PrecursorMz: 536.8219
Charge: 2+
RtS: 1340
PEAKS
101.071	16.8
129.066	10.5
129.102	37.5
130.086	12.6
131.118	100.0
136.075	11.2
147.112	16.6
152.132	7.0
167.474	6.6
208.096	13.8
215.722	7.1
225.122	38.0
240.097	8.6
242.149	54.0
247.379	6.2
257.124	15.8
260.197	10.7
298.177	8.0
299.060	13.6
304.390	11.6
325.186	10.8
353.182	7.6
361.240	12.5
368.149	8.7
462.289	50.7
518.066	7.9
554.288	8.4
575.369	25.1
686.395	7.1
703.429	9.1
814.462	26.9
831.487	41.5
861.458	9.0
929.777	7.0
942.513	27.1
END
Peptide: LQQQITTLK
Estimated confidence: very high, 99%
Mods: none; Theoretical neutral mass: 1071.6288 Da; Mass error: +0.4 ppm; Bonds covered: 7 of 8; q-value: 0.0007; Source protein: Cilia- and flagella-associated protein 157 (PCOR1329_LOCUS80238, A0ABN9XXB8); Position in protein: 136-144; Measured neutral mass: 1071.629 Da; Order not shown by the fragments: L1-Q2
Fragment annotation: 101.071 = Q immonium, 129.102 = y1-H2O, 130.086 = y1-NH3, 147.112 = y1, 225.122 = b2-NH3, 242.149 = b2, 257.124 = internal QQ, 260.197 = y2, 353.182 = b3-NH3, 361.240 = y3, 462.289 = y4, 575.369 = y5, 686.395 = y6-NH3, 703.429 = y6, 814.462 = y7-NH3, 831.487 = y7, 942.513 = y8-NH3

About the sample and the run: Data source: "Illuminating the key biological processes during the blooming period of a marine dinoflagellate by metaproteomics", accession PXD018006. Origin (species): Prorocentrum donghaiense. Metaproteomic comparison of field-collected cells of the bloom-forming marine dinoflagellate Prorocentrum donghaiense at non-bloom, mid-bloom and late-bloom stages, asking how high biomass growth is sustained under low CO2 and inorganic nutrients. The deposited runs appear to be high-pH fractions of peptide samples. Digestion was done with trypsin. MS/MS on Q Exactive HF, fragmentation by HCD.